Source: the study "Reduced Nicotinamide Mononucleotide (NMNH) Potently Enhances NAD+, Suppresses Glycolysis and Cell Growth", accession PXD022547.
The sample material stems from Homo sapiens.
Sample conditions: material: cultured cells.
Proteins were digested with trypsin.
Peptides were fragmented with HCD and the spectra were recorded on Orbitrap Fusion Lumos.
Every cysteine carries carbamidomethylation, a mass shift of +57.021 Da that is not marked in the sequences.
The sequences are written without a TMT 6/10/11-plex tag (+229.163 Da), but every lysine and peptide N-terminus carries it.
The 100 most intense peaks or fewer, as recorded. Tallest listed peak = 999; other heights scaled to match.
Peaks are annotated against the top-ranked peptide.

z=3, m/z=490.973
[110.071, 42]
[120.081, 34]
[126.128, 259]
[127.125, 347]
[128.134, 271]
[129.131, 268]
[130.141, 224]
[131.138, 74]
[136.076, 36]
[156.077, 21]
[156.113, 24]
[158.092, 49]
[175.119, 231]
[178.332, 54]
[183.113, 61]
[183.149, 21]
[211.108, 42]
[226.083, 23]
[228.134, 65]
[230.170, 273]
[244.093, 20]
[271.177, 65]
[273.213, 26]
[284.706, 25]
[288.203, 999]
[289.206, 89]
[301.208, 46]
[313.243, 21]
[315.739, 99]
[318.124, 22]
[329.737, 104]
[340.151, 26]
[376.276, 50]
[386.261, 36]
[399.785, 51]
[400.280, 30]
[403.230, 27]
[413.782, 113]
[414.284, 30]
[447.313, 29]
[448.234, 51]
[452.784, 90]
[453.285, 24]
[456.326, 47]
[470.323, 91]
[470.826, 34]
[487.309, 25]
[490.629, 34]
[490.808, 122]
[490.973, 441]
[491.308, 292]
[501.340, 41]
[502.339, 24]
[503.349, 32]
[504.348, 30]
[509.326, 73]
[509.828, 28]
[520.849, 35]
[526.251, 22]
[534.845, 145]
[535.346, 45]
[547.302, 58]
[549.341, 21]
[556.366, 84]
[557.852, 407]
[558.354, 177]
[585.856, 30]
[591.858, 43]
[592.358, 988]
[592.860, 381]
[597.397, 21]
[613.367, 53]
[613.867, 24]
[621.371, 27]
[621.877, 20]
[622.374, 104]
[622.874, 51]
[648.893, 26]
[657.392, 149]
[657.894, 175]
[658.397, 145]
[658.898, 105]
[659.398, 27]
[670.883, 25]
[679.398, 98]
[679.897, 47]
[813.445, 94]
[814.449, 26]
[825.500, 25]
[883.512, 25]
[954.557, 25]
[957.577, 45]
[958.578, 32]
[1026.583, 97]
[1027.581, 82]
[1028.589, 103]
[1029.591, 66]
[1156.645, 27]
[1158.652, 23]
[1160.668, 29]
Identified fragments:
y1 +R 175.119
y2 +L 288.203
y3 +D 403.230
y7 813.445
y8^2 +K 585.856
b1 +A 301.208
b2^2 +K 329.737
b4^2 +PA 413.782
b5^2 +L 470.323
b6^2 +E 534.845
b7^2 +D 592.358
y1-NH3 158.092
y2-NH3 271.177
a1 273.213
prec^3 490.973
int PALED 526.251
whole tag 230.170
reporter ion 126.128
reporter ion 127.125
reporter ion 128.134
reporter ion 129.131
reporter ion 130.141
reporter ion 131.138
y2 iso1 289.206
b4^2 iso1 414.284
b5^2 iso1 470.826
prec^3 iso1 491.308
b6^2 iso1 535.346
b7^2 iso1 592.860
y7 iso1 814.449
Call: AKPALEDLR
Match confidence: 99%
Modifications: only the fixed ones | Elemental formula: C60[13C]8H117N15[15N]2O18 | Theoretical neutral mass: 1469.8972 Da | Cleavages seen: 7 of 8 | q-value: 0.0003 | From protein: Apolipoprotein A-I (APOA1, P02647) | Precursor neutral mass: 1469.897 Da | Residues the ladder does not order: P3-A4